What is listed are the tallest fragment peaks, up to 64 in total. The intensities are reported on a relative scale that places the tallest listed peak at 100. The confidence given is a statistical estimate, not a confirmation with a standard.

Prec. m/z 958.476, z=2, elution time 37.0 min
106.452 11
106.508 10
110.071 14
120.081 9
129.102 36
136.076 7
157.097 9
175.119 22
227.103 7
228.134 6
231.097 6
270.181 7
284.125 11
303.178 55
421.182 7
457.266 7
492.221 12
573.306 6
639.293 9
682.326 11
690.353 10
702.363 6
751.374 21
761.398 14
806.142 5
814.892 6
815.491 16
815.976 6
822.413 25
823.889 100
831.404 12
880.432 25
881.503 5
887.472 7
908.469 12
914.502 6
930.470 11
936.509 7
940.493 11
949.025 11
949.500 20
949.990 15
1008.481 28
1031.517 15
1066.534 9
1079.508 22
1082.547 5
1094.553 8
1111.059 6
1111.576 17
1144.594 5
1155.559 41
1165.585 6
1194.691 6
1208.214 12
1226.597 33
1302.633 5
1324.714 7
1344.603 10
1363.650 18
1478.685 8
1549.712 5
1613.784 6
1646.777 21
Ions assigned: 175.119 y1 +R | 303.178 y2 +Q | 751.374 y6 | 822.413 y7 +A | 1008.481 y8 +W | 1155.559 y9 +F | 1226.597 y10 +A | 1363.650 y11 +H | 682.326 y11++ | 1478.685 y12 +D | 1549.712 y13 +A | 1646.777 y14 +P | 823.889 y14++ | 880.432 y15++ +L | 157.097 b2 +GV | 270.181 b3 +L | 690.353 b7 | 761.398 b8 +A | 908.469 b9 +F | 1094.553 b10 +W | 1165.585 b11 +A | 1613.784 b15 | 814.892 y14-H2O++ | 129.102 a2 | 284.125 internal PAD | 421.182 internal PADH | 492.221 internal PADHA | 639.293 internal PADHAF | 110.071 immonium H | 120.081 immonium F | 136.076 immonium Y
Best hit: GVLPADHAFWAGLYDQR
Confidence: 99%
Modified residues: none | Monoisotopic mass: 1914.9377 Da | Bonds covered: 12 of 16 | From protein: Tetratricopeptide TPR_2 repeat protein (Amuc_1716, B2UMH8) | Position in protein: 336-352 | Order not fixed by the main ion series: G1-V2, G12-D15

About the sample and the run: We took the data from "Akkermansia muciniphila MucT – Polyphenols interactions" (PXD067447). Species: Akkermansia muciniphila ATCC BAA-835. Cell pellets lysed by sonication in Tris buffer, proteins reduced, alkylated and trypsin digested; peptides analysed by nanoLC-MS/MS on an nLC1000 with an Orbitrap Exploris 480. Conditions of this sample: strain: MucT (ATCC BAA-835); material: cells; medium: basal medium; treatment: vehicle control; time: 21 h. Proteins were digested with trypsin. Mass spectrometer: Orbitrap Exploris 480. Fragmentation method: HCD.